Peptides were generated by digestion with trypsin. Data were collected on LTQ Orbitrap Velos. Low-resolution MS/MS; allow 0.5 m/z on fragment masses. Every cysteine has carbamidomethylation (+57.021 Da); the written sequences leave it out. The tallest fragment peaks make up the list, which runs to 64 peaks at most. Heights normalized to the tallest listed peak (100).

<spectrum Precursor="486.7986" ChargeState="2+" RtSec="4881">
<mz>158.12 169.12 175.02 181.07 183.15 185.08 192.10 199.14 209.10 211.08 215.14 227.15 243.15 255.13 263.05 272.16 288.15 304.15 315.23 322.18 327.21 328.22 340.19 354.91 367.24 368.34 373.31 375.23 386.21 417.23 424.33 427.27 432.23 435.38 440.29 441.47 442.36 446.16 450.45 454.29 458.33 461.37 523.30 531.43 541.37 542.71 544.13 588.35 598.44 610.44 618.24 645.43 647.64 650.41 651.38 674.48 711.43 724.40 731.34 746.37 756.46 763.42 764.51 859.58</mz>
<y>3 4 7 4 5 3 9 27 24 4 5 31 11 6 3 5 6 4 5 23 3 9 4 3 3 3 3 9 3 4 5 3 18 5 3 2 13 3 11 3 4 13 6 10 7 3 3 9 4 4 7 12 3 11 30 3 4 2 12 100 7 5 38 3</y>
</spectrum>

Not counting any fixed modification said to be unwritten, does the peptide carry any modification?
No, none.

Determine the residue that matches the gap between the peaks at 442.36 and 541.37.
Peak-to-peak difference 99.01; matches valine (V), residue mass 99.07.

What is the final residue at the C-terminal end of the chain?
The residue is arginine (R).

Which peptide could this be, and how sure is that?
{"LITGGVGSLR": "99%"}

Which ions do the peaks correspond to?
175.02 is y1, 288.15 is y2, 375.23 is y3, 432.23 is y4, 531.43 is y5, 588.35 is y6, 645.43 is y7, 746.37 is y8, 859.58 is y9, 227.15 is b2, 328.22 is b3, 442.36 is b5, 541.37 is b6, 598.44 is b7, 158.12 is y1-NH3, 209.10 is b2-H2O, 367.24 is b4-H2O, 424.33 is b5-H2O, 523.30 is b6-H2O, 199.14 is a2

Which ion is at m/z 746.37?
m/z 746.37 is labelled y8, which refers to the last 8 residues (TGGVGSLR), charge 1+.

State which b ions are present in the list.
b2, b3, b5, b6 and b7.